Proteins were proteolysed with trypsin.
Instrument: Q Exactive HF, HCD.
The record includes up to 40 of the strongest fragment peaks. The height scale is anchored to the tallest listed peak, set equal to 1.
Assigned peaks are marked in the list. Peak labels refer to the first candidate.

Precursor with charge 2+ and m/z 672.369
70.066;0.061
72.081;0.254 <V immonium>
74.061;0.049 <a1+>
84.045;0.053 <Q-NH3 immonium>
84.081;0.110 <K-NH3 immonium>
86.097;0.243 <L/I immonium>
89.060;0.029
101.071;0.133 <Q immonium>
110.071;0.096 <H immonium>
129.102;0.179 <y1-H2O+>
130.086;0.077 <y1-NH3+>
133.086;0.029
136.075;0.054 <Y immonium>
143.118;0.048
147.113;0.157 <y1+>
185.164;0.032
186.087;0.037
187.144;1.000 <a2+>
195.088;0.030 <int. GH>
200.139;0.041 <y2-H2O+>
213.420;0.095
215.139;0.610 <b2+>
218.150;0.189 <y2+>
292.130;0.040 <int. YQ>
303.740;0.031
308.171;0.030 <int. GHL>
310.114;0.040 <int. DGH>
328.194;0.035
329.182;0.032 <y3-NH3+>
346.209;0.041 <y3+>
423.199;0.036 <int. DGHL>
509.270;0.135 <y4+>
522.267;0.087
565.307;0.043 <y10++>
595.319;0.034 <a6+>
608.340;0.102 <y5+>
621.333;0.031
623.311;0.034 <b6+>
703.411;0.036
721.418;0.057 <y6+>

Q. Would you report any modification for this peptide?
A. None to report.

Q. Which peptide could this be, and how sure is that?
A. TLVDGHLVYQAK - 0.99

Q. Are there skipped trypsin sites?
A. No site was missed.

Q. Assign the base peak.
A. The peak at m/z 187.144 is assigned to a2+, which represents the first 2 residues (TL), charge 1+, minus CO.